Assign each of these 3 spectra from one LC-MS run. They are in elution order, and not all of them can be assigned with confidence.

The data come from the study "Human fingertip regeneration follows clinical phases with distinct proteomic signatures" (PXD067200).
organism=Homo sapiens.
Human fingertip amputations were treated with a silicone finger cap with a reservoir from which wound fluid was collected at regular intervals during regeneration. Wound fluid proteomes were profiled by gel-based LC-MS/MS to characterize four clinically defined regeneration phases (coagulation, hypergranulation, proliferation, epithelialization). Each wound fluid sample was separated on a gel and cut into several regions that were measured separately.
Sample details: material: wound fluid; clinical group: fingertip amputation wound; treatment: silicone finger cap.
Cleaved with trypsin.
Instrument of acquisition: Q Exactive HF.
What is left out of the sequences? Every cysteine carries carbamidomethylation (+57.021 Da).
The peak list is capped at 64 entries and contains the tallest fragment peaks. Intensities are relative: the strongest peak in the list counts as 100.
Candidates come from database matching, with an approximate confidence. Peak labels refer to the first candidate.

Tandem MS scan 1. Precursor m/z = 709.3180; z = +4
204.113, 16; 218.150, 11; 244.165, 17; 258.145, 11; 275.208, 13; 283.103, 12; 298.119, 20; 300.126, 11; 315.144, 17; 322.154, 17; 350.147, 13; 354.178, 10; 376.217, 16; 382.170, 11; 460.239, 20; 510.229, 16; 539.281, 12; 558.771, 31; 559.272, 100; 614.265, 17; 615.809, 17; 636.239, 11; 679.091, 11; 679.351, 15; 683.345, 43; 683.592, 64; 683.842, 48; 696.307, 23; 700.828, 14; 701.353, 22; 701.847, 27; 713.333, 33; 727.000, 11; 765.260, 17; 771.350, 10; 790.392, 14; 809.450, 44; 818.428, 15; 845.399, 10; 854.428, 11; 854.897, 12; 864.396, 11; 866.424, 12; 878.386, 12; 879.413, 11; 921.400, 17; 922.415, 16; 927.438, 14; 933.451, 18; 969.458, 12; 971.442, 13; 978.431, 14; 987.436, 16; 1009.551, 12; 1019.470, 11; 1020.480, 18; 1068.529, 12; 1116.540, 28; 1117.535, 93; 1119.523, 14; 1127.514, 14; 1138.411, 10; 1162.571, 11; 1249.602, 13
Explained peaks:
258.15: y2-NH3
298.12: b2-NH3
315.14: b2
376.22: y3
539.28: y4
696.31: b6-H2O
854.90: y14-H2O++
927.44: y7
978.43: y16-H2O++
987.44: y16++
Assignment: WQEGNVFSCSVM(ox)H(ox)EALHNHYTQK
Chance of being right: 35%
Neutral mass: 2833.243 Da

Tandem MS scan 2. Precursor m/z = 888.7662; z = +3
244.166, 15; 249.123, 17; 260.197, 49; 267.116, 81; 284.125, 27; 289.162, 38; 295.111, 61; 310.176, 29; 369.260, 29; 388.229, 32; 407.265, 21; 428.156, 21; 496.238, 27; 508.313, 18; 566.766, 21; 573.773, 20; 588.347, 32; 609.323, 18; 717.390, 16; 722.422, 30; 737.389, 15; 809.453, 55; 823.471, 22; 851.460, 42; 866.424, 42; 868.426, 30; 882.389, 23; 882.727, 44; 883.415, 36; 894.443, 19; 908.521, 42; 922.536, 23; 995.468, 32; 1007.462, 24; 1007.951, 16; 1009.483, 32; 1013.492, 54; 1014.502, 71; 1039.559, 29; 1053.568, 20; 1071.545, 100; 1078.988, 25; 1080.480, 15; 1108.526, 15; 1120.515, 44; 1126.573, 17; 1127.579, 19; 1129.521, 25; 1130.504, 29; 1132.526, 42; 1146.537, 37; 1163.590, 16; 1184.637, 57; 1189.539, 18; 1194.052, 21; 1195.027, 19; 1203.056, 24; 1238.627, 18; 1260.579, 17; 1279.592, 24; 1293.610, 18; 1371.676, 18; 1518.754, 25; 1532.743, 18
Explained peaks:
260.20: y2
369.26: b3
407.27: y3
496.24: y8-H2O++
508.31: y4
573.77: y9++
809.45: b7
908.52: b8
1007.46: b17++
1009.48: y8
1039.56: b9
1078.99: b18++
1120.52: b19-H2O++
1129.52: b19++
1146.54: y9
1194.05: b20-H2O++
1203.06: b20++
1293.61: y10
1371.68: b12
1518.75: b13
Assignment: LVRPEVDVMCTAFHDNEE(me)TFLK
Chance of being right: 80%
Other possibilities: LVRPEVDVMCTAFHDNE(me)ETFLK, probability 10%
Localization is not certain.
Source protein: Albumin (ALB, P02768); Neutral mass: 2663.277 Da

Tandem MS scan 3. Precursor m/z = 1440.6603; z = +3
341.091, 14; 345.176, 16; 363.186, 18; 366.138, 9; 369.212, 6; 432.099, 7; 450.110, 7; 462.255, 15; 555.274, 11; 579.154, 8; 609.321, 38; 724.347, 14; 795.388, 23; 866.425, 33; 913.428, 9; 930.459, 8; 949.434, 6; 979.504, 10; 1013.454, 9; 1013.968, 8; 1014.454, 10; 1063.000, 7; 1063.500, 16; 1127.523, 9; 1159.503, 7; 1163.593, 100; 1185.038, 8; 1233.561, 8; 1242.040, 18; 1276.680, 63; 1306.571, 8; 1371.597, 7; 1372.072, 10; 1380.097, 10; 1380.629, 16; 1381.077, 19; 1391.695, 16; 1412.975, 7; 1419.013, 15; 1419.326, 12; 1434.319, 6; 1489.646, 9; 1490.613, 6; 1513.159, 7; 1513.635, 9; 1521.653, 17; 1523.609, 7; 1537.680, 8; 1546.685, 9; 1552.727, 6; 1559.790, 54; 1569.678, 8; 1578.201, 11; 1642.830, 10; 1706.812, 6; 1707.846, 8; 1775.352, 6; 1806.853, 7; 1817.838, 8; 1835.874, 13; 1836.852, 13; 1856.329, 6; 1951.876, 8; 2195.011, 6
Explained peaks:
345.18: y3-H2O
363.19: y3
369.21: internal PSLA
432.10: b3-H2O
450.11: b3
462.26: y4
555.27: internal PSLAAD
579.15: b4
609.32: y5
724.35: y6
795.39: y7
866.43: y8
979.50: y9
1013.45: b8-NH3
1014.45: b16++
1159.50: b9
1163.59: y11
1276.68: y12
1372.07: b22-H2O++
1381.08: b22++
1391.70: y13
1419.33: p-CH4SO+++
1513.64: b25-H2O++
1537.68: b12-NH3
1559.79: y15
1642.83: y16-CH4SO
1706.81: y16
1817.84: y17-H2O
1835.87: y17
1856.33: b32++
Assignment: ECCEKPLLEK(carb)SHCIAEVENDEM(ox)PADLPSLAADFVESK
Chance of being right: 35%
Neutral mass: 4318.959 Da